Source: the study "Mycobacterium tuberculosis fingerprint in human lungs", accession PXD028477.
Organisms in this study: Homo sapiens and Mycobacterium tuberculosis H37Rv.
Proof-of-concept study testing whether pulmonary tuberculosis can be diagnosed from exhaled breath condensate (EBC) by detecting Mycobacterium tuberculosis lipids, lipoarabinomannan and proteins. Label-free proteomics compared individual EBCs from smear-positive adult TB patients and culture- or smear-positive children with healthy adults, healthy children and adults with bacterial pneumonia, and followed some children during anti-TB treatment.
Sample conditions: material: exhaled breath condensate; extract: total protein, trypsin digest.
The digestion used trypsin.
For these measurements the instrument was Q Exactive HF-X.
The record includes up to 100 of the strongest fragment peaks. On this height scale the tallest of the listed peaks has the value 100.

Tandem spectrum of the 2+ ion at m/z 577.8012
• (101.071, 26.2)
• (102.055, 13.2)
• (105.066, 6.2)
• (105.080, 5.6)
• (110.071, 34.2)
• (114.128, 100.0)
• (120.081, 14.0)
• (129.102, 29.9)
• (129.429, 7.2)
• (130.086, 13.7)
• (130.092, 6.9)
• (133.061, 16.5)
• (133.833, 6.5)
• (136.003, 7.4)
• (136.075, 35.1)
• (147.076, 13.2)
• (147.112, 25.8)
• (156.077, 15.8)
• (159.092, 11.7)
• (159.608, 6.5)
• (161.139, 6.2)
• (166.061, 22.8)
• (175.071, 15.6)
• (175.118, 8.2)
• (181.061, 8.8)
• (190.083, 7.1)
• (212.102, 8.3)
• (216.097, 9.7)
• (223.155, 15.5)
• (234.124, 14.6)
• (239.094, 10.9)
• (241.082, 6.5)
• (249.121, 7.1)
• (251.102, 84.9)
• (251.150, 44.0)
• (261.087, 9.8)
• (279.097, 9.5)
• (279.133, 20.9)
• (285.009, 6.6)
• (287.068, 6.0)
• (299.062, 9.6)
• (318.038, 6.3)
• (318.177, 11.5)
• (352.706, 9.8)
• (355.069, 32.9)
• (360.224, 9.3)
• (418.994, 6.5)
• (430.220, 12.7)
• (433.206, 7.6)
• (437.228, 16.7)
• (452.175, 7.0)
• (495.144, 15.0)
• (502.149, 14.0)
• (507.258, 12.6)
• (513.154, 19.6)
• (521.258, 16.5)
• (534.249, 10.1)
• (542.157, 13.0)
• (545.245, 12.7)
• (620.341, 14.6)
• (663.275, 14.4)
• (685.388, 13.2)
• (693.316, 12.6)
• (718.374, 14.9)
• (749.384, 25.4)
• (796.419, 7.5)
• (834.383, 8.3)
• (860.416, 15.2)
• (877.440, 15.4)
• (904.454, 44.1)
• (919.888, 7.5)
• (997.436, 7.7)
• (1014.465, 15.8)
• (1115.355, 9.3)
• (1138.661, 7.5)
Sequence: LHWAITDGNK, probability 99%
Molecular formula: C52H79N15O15; Error: -0.1 ppm; Share of listed intensity explained: 25%; Backbone bonds with an ion: 7 of 9; Source protein: Phosphate-binding protein PstS 1 (pstS1, P9WGU1); Location: 336-345; Protein's organism: Mycobacterium tuberculosis; Neutral mass: 1153.588 Da; Termini: one end was not made by the enzyme; Residues whose order the peaks leave open: A4-I5, G8-N9
Fragment assignments:
* 147.112 = y1
* 318.177 = y3
* 433.206 = y4
* 534.249 = y5
* 718.374 = y7
* 904.454 = y8
* 521.258 = y9²⁺
* 251.150 = b2
* 437.228 = b3
* 129.102 = y1-H2O
* 130.086 = y1-NH3
* 223.155 = a2
* 110.071 = imm H
* 159.092 = imm W